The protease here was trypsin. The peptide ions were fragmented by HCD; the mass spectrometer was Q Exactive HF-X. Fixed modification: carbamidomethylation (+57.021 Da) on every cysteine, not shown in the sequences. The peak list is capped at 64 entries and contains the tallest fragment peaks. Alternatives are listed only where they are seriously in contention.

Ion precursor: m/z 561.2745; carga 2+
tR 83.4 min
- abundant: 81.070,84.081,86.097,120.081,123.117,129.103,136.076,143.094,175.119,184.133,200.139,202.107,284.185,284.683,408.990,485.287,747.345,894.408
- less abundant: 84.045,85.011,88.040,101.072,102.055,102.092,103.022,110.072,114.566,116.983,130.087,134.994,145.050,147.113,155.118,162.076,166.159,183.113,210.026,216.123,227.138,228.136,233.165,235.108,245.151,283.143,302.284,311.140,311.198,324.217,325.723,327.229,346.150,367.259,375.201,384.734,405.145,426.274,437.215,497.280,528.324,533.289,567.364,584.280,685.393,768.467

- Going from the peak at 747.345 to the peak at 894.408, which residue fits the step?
  Gap 147.063: phenylalanine (F), residue mass 147.068.

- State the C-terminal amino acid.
  R, arginine.

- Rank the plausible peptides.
  NLFYFFDR (98%)

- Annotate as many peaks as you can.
  175.119: y1, 437.215: y3, 584.280: y4, 747.345: y5, 894.408: y6, 228.136: b2, 375.201: b3, 200.139: a2, 86.097: imm L/I, 88.040: imm D, 120.081: imm F, 136.076: imm Y

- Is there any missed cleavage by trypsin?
  None were missed.

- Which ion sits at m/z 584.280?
  m/z 584.280: y4, the last 4 residues (FFDR), charge 1+.

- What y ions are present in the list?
  y1, y3, y4, y5 and y6.

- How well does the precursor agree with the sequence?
  Expected m/z 561.2744; deviation +0.2 ppm.